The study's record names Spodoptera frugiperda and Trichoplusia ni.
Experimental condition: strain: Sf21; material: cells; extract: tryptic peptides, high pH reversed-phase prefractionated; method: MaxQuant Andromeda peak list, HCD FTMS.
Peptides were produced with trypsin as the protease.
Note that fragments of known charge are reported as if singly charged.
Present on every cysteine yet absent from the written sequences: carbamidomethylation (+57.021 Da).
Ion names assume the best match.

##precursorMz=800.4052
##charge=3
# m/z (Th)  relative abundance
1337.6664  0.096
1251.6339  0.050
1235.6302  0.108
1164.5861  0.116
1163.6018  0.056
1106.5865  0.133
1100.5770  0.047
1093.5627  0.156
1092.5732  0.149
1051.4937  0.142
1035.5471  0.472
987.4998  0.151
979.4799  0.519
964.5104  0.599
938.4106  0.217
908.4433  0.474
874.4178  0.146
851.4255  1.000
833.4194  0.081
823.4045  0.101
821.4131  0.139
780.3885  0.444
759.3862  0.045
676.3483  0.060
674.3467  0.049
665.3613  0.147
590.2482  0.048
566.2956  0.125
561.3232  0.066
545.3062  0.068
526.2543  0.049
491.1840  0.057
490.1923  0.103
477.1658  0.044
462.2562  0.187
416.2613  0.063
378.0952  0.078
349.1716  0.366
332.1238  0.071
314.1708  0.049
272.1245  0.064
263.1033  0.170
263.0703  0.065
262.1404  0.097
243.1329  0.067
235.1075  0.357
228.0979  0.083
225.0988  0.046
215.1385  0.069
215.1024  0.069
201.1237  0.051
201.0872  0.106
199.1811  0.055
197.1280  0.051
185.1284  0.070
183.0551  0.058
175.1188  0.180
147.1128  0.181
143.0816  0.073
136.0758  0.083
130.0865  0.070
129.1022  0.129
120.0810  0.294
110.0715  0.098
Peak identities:
- 147.1128: y1+ +K
- 262.1404: y2+ +D
- 349.1716: y3+ +S
- 462.2562: y4+ +I
- 561.3232: y5+ +V
- 676.3483: y6+ +D
- 938.4106: y8+ +DM[Oxidation]
- 1051.4937: y9+ +L
- 526.2543: y9++
- 1164.5861: y10+ +L
- 225.0988: b2+ +HS
- 566.2956: b5+ +IEV
- 665.3613: b6+ +V
- 780.3885: b7+ +D
- 851.4255: b8+ +A
- 964.5104: b9+ +L
- 1035.5471: b10+ +A
- 1106.5865: b11+ +A
- 1235.6302: b12+ +E
- 129.1022: y1-H2O+
- 130.0865: y1-NH3+
- 759.3862: y7-CH4SO+
- 874.4178: y8-CH4SO+
- 987.4998: y9-CH4SO+
- 1100.5770: y10-CH4SO+
- 908.4433: y17-H2O++
- 833.4194: b8-H2O+
- 143.0816: int. AA
- 185.1284: int. AL
- 201.0872: int. AE
- 201.1237: int. SI
- 215.1024: int. VD
- 215.1385: int. IE-CO
- 243.1329: int. IE
- 263.0703: int. DM[Oxidation]
- 272.1245: int. AAE
- 314.1708: int. VVD
- 378.0952: int. DM[Oxidation]D
- 477.1658: int. DM[Oxidation]DV
- 491.1840: int. LDM[Oxidation]D
- 110.0715: imm. H
Plausible peptides:
1. HSIEVVDALAAELLDM[Oxidation]DVISDK, probability 99%
Chemical formula: C103H171N25O38S | Precursor mass error: +0.0 ppm | Explained intensity: 69%